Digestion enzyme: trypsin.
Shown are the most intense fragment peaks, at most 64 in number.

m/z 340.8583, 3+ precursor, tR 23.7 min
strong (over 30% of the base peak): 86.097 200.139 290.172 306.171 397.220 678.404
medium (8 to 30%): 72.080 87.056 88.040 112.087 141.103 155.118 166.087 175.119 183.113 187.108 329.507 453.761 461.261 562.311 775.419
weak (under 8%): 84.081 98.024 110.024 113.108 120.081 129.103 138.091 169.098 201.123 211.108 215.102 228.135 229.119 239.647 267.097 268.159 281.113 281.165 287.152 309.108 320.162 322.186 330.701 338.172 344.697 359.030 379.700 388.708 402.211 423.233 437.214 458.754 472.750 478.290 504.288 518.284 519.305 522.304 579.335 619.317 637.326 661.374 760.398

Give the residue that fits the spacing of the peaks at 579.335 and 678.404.
Difference 99.069, in line with valine (V) (residue mass 99.068).

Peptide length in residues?
8 residues long.

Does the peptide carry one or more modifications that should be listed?
No, nothing to report.

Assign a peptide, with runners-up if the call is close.
NLDVTFRR (confidence 0.99)

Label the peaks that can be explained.
y5 at 678.40, y6++ at 397.22, immonium L/I at 86.10, a2 at 200.14, y4++ at 290.17, y4-NH3 at 562.31, y1 at 175.12, int. DV-CO at 187.11, a1 at 87.06, int. VT-H2O at 183.11, immonium V at 72.08, y7++ at 453.76, immonium D at 88.04, y6-H2O at 775.42, immonium R-NH3 at 112.09, y3-NH3 at 461.26, y4 at 579.34, y3++ at 239.65, immonium F at 120.08, int. DV at 215.10, b2 at 228.14, y3 at 478.29, int. VT at 201.12, y5-NH3 at 661.37, b2-NH3 at 211.11, y6-NH3++ at 388.71, y5-H2O++ at 330.70, int. LD at 229.12, y4-H2O++ at 281.17

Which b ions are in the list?
b2.

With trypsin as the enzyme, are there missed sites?
1: after R7.

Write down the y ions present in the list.
y1, y3, y4, y5, y6 and y7.

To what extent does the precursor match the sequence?
The calculated m/z comes out at 340.8577, for an error of +1.8 ppm.